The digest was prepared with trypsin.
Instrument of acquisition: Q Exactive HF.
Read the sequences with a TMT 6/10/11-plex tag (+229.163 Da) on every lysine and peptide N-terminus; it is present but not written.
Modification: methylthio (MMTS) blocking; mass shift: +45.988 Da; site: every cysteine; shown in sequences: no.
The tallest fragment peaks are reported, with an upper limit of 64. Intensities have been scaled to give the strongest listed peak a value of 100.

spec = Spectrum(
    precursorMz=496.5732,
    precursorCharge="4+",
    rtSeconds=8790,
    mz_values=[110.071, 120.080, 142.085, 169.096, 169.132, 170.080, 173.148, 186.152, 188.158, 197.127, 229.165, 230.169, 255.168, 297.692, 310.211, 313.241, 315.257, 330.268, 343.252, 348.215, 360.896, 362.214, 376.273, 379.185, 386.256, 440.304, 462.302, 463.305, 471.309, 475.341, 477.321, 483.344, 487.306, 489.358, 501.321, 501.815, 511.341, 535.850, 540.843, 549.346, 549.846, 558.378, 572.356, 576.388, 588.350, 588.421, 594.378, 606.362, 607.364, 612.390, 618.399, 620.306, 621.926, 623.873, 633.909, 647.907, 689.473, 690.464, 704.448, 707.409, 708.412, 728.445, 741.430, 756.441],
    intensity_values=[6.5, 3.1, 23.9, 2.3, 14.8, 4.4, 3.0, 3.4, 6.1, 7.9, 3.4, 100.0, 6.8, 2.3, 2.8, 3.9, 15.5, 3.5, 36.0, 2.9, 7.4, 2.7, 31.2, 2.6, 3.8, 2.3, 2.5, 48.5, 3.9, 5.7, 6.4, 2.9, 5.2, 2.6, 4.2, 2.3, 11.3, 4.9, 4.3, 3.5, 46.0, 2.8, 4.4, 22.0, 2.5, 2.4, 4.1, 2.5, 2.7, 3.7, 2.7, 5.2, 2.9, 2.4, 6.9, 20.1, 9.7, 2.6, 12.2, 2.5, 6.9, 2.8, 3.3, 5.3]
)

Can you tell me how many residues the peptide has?
It contains 12 residues.

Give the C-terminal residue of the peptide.
Lysine, i.e. K.

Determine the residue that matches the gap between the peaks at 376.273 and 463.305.
The interval measures 87.032 and matches serine (S), residue mass 87.032.

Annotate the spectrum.
376.273: y1 +K
463.305: y2 +S
576.388: y3 +L
689.473: y4 +L
621.926: y7(2+) +KPV
343.252: b1 +L
440.304: b2 +P
511.341: b3 +A
612.390: b4 +T
741.430: b5 +E
549.846: b6(2+) +K
647.907: b8(2+) +PV
704.448: b9(2+) +L
558.378: y3-18
386.256: y5-17(2+)
594.378: b4-18
540.843: b6-18(2+)
315.257: a1
483.344: a3
169.096: int(PA)
169.132: int(PV-28)
197.127: int(PV)
310.211: int(PVL)
487.306: int(EK)
588.350: int(TEK)
756.441: int(PATEK)
230.169: whole tag

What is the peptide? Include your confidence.
LPATEKPVLLSK
Probability: 99%

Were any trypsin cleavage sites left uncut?
None present.

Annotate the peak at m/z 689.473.
m/z 689.473 corresponds to y4, i.e. the last 4 residues (LLSK), charge 1+.

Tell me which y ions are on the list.
y1, y2, y3, y4 and y7.